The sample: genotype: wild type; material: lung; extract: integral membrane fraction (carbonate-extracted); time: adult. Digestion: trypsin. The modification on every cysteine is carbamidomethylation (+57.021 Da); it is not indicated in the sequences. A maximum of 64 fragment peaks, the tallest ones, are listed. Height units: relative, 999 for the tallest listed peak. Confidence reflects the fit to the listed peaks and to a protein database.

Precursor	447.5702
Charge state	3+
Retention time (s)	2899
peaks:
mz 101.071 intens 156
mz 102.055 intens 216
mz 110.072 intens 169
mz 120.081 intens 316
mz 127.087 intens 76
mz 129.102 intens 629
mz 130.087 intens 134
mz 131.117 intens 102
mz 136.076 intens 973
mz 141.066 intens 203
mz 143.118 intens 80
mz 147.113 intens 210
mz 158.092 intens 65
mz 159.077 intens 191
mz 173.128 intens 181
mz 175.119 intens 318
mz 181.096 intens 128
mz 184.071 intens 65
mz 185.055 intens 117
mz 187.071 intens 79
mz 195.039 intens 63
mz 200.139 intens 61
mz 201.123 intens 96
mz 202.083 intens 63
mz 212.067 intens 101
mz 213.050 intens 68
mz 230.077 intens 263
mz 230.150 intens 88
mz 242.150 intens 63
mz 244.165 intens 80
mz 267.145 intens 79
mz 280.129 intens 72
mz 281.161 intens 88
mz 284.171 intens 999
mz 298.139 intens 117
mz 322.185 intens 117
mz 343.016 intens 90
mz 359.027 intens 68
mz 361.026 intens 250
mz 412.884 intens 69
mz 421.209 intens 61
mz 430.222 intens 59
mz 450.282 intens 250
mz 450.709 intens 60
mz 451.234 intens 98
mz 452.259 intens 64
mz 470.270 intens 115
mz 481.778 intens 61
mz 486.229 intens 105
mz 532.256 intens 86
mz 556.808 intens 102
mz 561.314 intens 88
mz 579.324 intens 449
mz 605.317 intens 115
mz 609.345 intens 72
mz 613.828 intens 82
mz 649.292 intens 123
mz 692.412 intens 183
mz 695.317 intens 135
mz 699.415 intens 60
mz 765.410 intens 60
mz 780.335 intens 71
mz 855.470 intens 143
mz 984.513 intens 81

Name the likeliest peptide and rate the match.
NNKEYLEFRK - secure, 99%

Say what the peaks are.
- 102.055: immonium E
- 120.081: immonium F
- 129.102: y1-H2O
- 130.087: y1-NH3
- 136.076: immonium Y
- 147.113: y1
- 212.067: b2-NH3
- 281.161: y4-H2O++
- 421.209: int. KEY
- 450.282: y3
- 486.229: b4
- 556.808: y8++
- 561.314: y4-H2O
- 579.324: y4
- 605.317: y9-NH3++
- 613.828: y9++
- 649.292: b5
- 692.412: y5
- 855.470: y6
- 984.513: y7

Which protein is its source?
Protein NipSnap homolog 1 (Nipsnap1, O55125), residues 144 to 153.